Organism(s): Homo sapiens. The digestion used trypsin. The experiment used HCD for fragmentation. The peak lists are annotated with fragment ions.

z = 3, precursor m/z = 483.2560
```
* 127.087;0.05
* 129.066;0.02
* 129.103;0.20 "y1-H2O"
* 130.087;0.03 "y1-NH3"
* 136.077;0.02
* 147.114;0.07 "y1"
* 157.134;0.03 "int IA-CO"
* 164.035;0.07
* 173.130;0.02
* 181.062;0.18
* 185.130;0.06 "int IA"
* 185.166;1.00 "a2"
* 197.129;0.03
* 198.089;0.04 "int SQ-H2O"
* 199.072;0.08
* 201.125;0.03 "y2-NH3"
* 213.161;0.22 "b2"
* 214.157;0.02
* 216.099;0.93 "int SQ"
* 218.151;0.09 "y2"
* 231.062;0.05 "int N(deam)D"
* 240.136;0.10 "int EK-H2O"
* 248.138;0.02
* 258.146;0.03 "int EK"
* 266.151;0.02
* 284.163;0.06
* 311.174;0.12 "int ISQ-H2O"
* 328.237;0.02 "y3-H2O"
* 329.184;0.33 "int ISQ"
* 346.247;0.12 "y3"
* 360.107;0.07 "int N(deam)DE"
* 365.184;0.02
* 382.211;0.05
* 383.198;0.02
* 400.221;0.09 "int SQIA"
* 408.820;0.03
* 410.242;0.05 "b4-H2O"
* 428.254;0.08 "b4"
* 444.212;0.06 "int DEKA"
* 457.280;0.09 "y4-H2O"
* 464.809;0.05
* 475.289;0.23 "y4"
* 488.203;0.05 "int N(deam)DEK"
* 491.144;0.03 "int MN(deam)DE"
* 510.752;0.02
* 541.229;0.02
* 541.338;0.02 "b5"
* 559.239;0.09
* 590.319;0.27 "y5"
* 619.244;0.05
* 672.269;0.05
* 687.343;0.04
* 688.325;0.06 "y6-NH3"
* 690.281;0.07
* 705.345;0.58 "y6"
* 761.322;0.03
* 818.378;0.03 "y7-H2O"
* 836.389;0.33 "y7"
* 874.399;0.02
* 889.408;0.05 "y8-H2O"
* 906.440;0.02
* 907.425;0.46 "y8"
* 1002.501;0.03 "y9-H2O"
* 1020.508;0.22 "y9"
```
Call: VISQIAMN(deam)DEKAK
Certainty: 0.99
Molecular formula: C61H106N16O22S
Calculated monoisotopic mass: 1446.7388 Da
Matched intensity: 84%
Protein match: Sodium-dependent phosphate transport protein 2B (SLC34A2, O95436)
Position in protein: 282-294
Protein's organism: Homo sapiens
Precursor neutral mass: 1446.746 Da
Residues whose order the peaks leave open: V1-I2, S3-Q4